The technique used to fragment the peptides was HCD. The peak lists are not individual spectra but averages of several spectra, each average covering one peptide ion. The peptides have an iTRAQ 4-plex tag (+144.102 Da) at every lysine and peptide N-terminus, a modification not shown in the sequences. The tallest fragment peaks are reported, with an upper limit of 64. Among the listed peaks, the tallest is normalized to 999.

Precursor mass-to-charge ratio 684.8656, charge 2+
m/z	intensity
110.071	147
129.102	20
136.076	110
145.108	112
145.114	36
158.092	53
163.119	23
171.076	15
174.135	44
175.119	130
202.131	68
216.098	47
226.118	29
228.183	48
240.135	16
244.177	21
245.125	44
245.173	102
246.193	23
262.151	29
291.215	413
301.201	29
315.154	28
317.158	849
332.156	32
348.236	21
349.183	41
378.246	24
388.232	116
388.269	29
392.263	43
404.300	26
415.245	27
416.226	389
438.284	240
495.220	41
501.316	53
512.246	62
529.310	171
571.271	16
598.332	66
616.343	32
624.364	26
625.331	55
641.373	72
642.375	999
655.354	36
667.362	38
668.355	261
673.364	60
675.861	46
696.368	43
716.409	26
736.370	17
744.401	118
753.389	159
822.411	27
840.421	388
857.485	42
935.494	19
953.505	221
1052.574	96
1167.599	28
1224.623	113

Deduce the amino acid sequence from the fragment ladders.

The precursor's neutral mass is 1367.717 Da, given m/z 684.8656 and charge 2+.

Start at 19.018 (water plus a proton) and follow the y series from the C-terminus:
y1 175.119: +156.101 = R
y2 262.151: +87.032 = S
y3 349.183: +87.032 = S
y4 512.246: +163.063 = Y
y5 625.331: +113.085 = L/I
y6 696.368: +71.037 = A
y7 753.389: +57.021 = G
y8 840.421: +87.032 = S
y9 953.505: +113.084 = L/I
y10 1052.574: +99.069 = V
y11 1167.599: +115.025 = D
From the last y ion to the intact peptide (MH+): 201.12 = G with the terminal +144.10

The b ions, taken from the N-terminus, build up from a proton (1.007):
b1 202.131: +201.124 = G with the terminal +144.10
b2 317.158: +115.027 = D
b3 416.226: +99.068 = V
b4 529.310: +113.084 = L/I
b5 616.343: +87.033 = S
b6 673.364: +57.021 = G
b7 744.401: +71.037 = A
b8 857.485: +113.084 = L/I

Peptide: GDVLSGALYSSR | calculated mass: 1367.717 Da. Note that the steps do not separate L from I.

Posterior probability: 99%
Peak annotations:
  317.158 b2+
  416.226 b3+
  840.421 y8+
  953.505 y9+
  529.310 b4+
  753.389 y7+
  175.119 y1+
  744.401 b7+
  388.232 a3+
  145.108 tag ion
  136.076 immonium Y
  1052.574 y10+
  202.131 b1+
  598.332 b5-H2O+
  512.246 y4+
  673.364 b6+
  625.331 y5+
  501.316 a4+
  158.092 y1-NH3+
  216.098 int(SGA)
  675.861 prec-H2O++
  174.135 a1+
  245.125 y2-NH3+
  696.368 y6+
  857.485 b8+
  349.183 y3+
  495.220 y4-NH3+
  655.354 b6-H2O+
  616.343 b5+
  332.156 y3-NH3+
  262.151 y2+
  1167.599 y11+
  822.411 y8-H2O+
  716.409 a7+
  935.494 y9-H2O+